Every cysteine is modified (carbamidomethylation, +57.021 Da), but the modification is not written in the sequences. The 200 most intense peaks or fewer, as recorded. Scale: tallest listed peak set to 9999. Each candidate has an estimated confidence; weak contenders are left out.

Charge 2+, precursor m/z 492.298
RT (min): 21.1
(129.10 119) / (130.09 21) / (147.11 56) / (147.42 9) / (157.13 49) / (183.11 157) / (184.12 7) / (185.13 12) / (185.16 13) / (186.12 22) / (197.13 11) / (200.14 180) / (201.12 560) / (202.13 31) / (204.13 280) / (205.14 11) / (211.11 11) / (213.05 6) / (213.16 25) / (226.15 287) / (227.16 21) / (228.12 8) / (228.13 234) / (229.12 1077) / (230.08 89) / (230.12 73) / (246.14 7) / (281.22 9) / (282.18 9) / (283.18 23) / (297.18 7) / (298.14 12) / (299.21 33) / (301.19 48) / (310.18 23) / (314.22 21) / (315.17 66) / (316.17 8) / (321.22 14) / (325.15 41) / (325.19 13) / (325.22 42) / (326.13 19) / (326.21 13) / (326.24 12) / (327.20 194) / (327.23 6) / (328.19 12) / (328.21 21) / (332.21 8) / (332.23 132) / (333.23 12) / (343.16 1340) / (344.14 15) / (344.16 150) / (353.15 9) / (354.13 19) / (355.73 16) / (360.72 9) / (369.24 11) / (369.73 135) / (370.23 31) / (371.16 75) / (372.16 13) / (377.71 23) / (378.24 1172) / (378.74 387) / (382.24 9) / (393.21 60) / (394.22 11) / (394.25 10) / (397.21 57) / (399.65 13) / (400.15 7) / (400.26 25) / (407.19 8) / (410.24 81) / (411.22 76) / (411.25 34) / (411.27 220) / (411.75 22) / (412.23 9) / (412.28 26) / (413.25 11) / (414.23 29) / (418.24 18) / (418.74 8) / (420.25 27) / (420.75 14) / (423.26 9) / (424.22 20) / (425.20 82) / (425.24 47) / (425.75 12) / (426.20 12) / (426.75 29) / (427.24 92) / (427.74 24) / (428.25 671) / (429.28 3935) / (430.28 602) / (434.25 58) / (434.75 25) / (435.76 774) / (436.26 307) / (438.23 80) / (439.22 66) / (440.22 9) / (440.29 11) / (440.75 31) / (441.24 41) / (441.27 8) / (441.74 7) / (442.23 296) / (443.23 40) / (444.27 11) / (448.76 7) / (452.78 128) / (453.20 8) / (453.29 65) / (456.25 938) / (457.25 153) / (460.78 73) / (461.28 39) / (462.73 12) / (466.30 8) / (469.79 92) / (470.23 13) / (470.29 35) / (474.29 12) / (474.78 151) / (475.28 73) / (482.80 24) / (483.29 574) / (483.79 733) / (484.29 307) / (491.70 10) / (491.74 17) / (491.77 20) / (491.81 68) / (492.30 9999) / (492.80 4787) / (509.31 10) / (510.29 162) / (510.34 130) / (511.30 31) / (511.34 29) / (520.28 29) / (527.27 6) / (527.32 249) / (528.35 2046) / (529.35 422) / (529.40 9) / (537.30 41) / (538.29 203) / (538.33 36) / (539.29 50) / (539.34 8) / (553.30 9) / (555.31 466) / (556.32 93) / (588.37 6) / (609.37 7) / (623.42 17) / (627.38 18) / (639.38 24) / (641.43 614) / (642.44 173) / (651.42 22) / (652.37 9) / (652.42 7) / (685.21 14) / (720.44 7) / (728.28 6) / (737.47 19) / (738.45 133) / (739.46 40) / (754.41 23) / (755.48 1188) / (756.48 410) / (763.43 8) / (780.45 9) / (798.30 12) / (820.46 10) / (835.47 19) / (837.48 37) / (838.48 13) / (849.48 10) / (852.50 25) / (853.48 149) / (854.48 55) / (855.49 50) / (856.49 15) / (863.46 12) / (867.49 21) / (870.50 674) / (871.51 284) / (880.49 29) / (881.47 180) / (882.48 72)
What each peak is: 147.11 -> y1+ +K; 204.13 -> y2+ +G; 332.23 -> y3+ +K; 429.28 -> y4+ +P; 528.35 -> y5+ +V; 641.43 -> y6+ +L; 321.22 -> y6++; 755.48 -> y7+ +N; 378.24 -> y7++; 870.50 -> y8+ +D; 435.76 -> y8++; 229.12 -> b2+ +LD; 343.16 -> b3+ +N; 456.25 -> b4+ +L; 555.31 -> b5+ +V; 652.37 -> b6+ +P; 837.48 -> b8+ +KG; 129.10 -> y1-H2O+; 130.09 -> y1-NH3+; 186.12 -> y2-H2O+; 314.22 -> y3-H2O+; 411.27 -> y4-H2O+; 738.45 -> y7-NH3+; 369.73 -> y7-NH3++; 852.50 -> y8-H2O+; 853.48 -> y8-NH3+; 426.75 -> y8-H2O++; 427.24 -> y8-NH3++; 211.11 -> b2-H2O+; 325.15 -> b3-H2O+; 326.13 -> b3-NH3+; 438.23 -> b4-H2O+; 439.22 -> b4-NH3+; 537.30 -> b5-H2O+; 538.29 -> b5-NH3+; 763.43 -> b7-NH3+; 820.46 -> b8-NH3+; 410.24 -> b8-H2O++; 201.12 -> a2+; 315.17 -> a3+; 428.25 -> a4+; 527.32 -> a5+; 483.29 -> precursor-H2O++; 483.79 -> precursor-NH3++; 492.30 -> precursor++; 185.16 -> LV-CO internal; 197.13 -> VP internal; 200.14 -> NL-CO internal; 213.16 -> LV internal; 226.15 -> PK internal; 228.13 -> NL internal; 230.08 -> DN internal; 283.18 -> PKG internal; 325.22 -> VPK internal; 327.20 -> NLV internal; 382.24 -> VPKG internal; 442.23 -> DNLV internal; 202.13 -> a2+ isotope; 205.14 -> y2+ isotope; 227.16 -> PK internal isotope; 230.12 -> b2+ isotope; 316.17 -> a3+ isotope; 328.21 -> NLV internal isotope; 333.23 -> y3+ isotope; 344.16 -> b3+ isotope; 370.23 -> y7-NH3++ isotope; 378.74 -> y7++ isotope; 412.28 -> y4-H2O+ isotope; 427.74 -> y8-NH3++ isotope; 430.28 -> y4+ isotope; 436.26 -> y8++ isotope; 440.22 -> b4-NH3+ isotope; 443.23 -> DNLV internal isotope; 457.25 -> b4+ isotope; 484.29 -> precursor-NH3++ isotope; 492.80 -> precursor++ isotope; 529.35 -> y5+ isotope; 539.29 -> b5-NH3+ isotope; 556.32 -> b5+ isotope; 642.44 -> y6+ isotope; 739.46 -> y7-NH3+ isotope; 756.48 -> y7+ isotope; 838.48 -> b8+ isotope; 854.48 -> y8-NH3+ isotope; 871.51 -> y8+ isotope
Matches:
1. LDNLVPKGK, 99%
Modifications: none | Calculated mass: 982.5811 Da | Intensity explained: 92% | Bond coverage: 8 of 8

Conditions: Conditions of this sample: run type: standard. MS2 fragmentation method: HCD. Origin: chemical peptide synthesis.